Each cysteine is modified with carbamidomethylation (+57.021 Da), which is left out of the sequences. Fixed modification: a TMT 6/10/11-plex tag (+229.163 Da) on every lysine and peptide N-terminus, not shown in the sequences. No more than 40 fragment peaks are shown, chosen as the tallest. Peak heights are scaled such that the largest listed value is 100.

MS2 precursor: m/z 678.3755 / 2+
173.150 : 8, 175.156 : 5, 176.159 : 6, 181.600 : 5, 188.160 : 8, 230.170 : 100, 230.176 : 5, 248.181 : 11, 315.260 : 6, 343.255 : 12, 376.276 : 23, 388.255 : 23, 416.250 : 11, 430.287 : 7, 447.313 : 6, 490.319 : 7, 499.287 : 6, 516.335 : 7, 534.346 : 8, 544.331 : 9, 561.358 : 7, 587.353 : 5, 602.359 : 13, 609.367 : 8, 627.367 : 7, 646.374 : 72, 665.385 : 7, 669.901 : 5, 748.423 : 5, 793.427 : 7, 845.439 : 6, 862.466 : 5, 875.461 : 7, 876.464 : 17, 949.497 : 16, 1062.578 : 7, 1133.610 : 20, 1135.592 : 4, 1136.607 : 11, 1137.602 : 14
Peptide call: LSNM(ox)MSAK
Estimated probability: 95%
Close rivals: LSNMM(ox)SAK - 5%
The doubt is over which residue is modified.
Formula: C51[13C]8H104N12[15N]2O17S2
Precursor error: +0.7 ppm
Backbone bonds with an ion: 7 of 7
Peak labels for the leading candidate: y1 376.28 | y2 447.31 | y3 534.35 | y4 665.39 | b1 343.26 | b2 430.29 | b3 544.33 | y5-CH4SO 748.42 | y6-CH4SO 862.47 | y7-CH4SO 949.50 | b4-CH4SO 627.37 | b6-CH4SO 845.44 | a1 315.26 | a3 516.34 | precursor-CH4SO++ 646.37 | whole tag 230.17

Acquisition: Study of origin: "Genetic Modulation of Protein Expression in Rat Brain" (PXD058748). The specimen is from Rattus norvegicus. Conditions of this sample: material: whole brain. Protease for the digest: trypsin. The instrument was Orbitrap Fusion, and the fragmentation method was HCD.